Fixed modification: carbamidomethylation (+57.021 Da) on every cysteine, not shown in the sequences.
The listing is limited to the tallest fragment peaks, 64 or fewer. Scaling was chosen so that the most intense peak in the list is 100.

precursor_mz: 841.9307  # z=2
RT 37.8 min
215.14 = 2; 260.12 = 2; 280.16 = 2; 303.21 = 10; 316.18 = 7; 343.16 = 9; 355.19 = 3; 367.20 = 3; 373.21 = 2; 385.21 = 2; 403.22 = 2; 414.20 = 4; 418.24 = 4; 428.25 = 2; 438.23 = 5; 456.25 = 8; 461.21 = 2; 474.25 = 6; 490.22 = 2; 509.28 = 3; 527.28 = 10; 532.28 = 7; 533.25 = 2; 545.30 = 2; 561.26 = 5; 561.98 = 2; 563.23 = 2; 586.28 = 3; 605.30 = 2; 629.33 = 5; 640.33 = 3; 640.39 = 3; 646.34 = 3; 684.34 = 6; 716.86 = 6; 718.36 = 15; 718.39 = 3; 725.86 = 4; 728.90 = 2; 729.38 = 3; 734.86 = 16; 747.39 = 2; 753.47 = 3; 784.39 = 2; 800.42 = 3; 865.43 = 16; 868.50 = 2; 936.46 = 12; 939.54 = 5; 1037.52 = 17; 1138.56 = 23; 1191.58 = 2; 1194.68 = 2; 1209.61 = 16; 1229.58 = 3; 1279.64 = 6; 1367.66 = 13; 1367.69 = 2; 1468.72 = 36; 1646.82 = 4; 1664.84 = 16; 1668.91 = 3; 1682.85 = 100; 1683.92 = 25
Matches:
* TITSAATTAFWNDKR, 99%
Mods: none | Mass error: +2.7 ppm | Matched intensity: 72% | Source protein: Elongation factor G (fusA, B8H414) | Species: Caulobacter vibrioides | Precursor neutral mass: 1681.847 Da | Order not fixed by the main ion series: T1-I2, K14-R15
Peak identities:
215.14 = 2 (b2); 260.12 = 2 (TSA internal); 280.16 = 2 (none); 303.21 = 10 (y2); 316.18 = 7 (b3); 343.16 = 9 (none); 355.19 = 3 (none); 367.20 = 3 (none); 373.21 = 2 (ITSA internal); 385.21 = 2 (b4-H2O); 403.22 = 2 (b4); 414.20 = 4 (none); 418.24 = 4 (y3); 428.25 = 2 (none); 438.23 = 5 (none); 456.25 = 8 (b5-H2O); 461.21 = 2 (none); 474.25 = 6 (b5); 490.22 = 2 (none); 509.28 = 3 (none); 527.28 = 10 (b6-H2O); 532.28 = 7 (y4); 533.25 = 2 (none); 545.30 = 2 (b6); 561.26 = 5 (y9-NH3++); 561.98 = 2 (none); 563.23 = 2 (none); 586.28 = 3 (none); 605.30 = 2 (y10++); 629.33 = 5 (none); 640.33 = 3 (none); 640.39 = 3 (none); 646.34 = 3 (b7); 684.34 = 6 (y12++); 716.86 = 6 (none); 718.36 = 15 (y5); 718.39 = 3 (none); 725.86 = 4 (y13-H2O++); 728.90 = 2 (none); 729.38 = 3 (b8-H2O); 734.86 = 16 (y13++); 747.39 = 2 (b8); 753.47 = 3 (none); 784.39 = 2 (none); 800.42 = 3 (b9-H2O); 865.43 = 16 (y6); 868.50 = 2 (none); 936.46 = 12 (y7); 939.54 = 5 (none); 1037.52 = 17 (y8); 1138.56 = 23 (y9); 1191.58 = 2 (y10-H2O); 1194.68 = 2 (none); 1209.61 = 16 (y10); 1229.58 = 3 (none); 1279.64 = 6 (none); 1367.66 = 13 (y12); 1367.69 = 2 (none); 1468.72 = 36 (y13); 1646.82 = 4 (none); 1664.84 = 16 (none); 1668.91 = 3 (none); 1682.85 = 100 (p); 1683.92 = 25 (none)

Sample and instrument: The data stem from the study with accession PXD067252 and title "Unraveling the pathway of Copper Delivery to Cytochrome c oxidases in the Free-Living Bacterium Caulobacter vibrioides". The origin of the sample is Caulobacter vibrioides NA1000. Experimental condition: strain: NA1000; material: whole cells. Proteins were proteolysed with trypsin. Instrument = timsTOF Pro.